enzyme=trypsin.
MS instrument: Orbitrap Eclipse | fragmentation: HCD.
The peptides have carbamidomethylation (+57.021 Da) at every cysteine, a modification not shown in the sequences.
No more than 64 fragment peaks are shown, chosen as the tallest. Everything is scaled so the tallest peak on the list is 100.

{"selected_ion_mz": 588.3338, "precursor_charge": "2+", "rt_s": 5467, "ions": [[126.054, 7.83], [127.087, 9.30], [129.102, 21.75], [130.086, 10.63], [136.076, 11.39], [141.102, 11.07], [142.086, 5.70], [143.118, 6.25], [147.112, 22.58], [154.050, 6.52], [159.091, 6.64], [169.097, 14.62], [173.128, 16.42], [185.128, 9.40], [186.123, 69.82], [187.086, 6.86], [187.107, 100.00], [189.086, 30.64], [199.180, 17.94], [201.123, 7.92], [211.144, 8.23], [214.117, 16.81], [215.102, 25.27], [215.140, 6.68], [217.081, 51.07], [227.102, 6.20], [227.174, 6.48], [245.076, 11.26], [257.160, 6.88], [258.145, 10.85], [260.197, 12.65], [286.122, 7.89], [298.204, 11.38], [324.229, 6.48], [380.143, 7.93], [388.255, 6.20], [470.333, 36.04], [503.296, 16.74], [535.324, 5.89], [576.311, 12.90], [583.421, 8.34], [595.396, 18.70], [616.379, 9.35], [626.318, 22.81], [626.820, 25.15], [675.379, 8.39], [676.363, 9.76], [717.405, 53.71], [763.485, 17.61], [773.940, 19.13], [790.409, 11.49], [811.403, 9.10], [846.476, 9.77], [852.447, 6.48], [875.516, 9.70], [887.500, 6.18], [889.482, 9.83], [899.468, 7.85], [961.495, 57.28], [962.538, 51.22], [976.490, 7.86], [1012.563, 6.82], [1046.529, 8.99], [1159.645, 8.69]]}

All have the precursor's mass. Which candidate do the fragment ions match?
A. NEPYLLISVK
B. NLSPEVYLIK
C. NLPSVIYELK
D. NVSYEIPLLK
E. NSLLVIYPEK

D fits best. b and y ions matched to peaks: 1 for A, 2 for B, 2 for C, 7 for D and 1 for E.

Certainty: 99%
Fragment ions:
186.123 → a2+
962.538 → y8+
470.333 → y4+
147.112 → y1+
129.102 → y1-H2O+
214.117 → b2+
260.197 → y2+
136.076 → Imm-Y
130.086 → y1-NH3+
875.516 → y7+
583.421 → y5+
380.143 → internal SYE
324.229 → internal IPL